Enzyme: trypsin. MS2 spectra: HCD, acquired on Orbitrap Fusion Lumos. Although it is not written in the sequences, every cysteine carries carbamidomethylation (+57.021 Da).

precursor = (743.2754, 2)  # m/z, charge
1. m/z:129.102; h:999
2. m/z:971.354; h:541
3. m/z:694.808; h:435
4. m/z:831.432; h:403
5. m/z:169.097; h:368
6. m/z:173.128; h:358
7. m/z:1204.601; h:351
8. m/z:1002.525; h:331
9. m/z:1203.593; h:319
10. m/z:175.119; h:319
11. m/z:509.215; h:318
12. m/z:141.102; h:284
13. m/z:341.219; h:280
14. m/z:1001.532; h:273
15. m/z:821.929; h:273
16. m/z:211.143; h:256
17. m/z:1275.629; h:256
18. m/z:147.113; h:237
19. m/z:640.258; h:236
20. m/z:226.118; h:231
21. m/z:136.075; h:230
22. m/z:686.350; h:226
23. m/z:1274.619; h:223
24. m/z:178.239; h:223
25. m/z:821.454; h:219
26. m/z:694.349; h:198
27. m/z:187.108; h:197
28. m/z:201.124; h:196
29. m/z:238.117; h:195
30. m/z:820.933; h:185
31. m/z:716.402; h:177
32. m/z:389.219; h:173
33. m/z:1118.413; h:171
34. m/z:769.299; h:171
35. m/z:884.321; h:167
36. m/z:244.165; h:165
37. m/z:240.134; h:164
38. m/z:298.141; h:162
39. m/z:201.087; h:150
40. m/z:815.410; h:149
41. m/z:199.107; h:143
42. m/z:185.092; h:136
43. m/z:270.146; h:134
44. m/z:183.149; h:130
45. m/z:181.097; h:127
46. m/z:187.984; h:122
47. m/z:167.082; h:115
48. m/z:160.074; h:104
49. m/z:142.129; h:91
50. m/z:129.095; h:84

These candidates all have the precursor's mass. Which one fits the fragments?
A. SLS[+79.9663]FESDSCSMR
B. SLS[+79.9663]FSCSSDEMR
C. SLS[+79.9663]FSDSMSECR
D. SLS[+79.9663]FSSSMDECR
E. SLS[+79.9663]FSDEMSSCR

SLS[+79.9663]FSDEMSSCR (E). b and y ions matched: 5 for A, 5 for B, 6 for C, 5 for D and 8 for E.

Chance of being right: 0.90
Alternatives: S[+79.9663]LSFSDEMSSCR, probability 0.10
Labelled peaks (best match):
y8: 971.354
a2: 173.128
y1: 175.119
y4: 509.215
y5: 640.258
b2: 201.124
y9: 1118.413
y6: 769.299
y7: 884.321
b3-H3PO4: 270.146